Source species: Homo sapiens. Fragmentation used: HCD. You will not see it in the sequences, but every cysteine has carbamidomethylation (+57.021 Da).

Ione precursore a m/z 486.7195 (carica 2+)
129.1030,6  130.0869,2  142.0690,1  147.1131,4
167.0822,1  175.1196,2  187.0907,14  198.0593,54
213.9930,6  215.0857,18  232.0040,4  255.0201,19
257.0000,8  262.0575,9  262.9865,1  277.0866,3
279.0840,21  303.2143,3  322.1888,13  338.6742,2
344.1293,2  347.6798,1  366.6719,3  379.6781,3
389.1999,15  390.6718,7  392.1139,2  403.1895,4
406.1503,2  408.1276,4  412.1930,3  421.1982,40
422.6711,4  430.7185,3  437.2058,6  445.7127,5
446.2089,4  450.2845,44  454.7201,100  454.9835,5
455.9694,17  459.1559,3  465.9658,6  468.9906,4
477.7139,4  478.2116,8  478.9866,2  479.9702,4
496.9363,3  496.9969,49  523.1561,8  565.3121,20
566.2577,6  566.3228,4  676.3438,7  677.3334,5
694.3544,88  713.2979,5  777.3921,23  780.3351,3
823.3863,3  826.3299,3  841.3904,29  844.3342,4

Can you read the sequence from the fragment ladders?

A neutral mass of 971.424 Da follows from the precursor at m/z 486.7195 with charge 2+.

The y series goes from the C-terminus, and its starting value is water plus a proton (19.018):
y1 147.1131: +128.0953 = K
y2 303.2143: +156.1012 = R
y3 450.2845: +147.0702 = F
y4 565.3121: +115.0276 = D
y5 694.3544: +129.0423 = E
y6 841.3904: +147.0360 = M(+15.99)
Last y -> MH+ (whole peptide): 131.04 = M

Stepping through the b ions from the N-terminus, beginning from a proton (1.007):
b2 279.0840: +278.0767 = perhaps D + Y, or M + M(+15.99) (order unknown)
b3 408.1276: +129.0436 = E
b4 523.1561: +115.0285 = D
b6 826.3299: +303.1738 = perhaps F + R (order unknown)
From the last b ion up to MH+ less water: 128.09 = K

The peptide comes out as MM[Oxidation]EDFRK, calculated mass 971.420 Da.

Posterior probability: 0.99
What each peak is:
y1-H2O 129.1030
y1-NH3 130.0869
y1 147.1131
b2-CH4SO 215.0857
b2 279.0840
y2 303.2143
y5-H2O++ 338.6742
b3-CH4SO 344.1293
y5++ 347.6798
y6-CH4SO++ 389.1999
int. M[Oxidation]ED 392.1139
b3 408.1276
y6-H2O++ 412.1930
y6++ 421.1982
y3 450.2845
p-CH4SO++ 454.7201
b4-CH4SO 459.1559
p-H2O++ 477.7139
b4 523.1561
y4 565.3121
y5-H2O 676.3438
y5-NH3 677.3334
y5 694.3544
y6-CH4SO 777.3921
y6-H2O 823.3863
b6 826.3299
y6 841.3904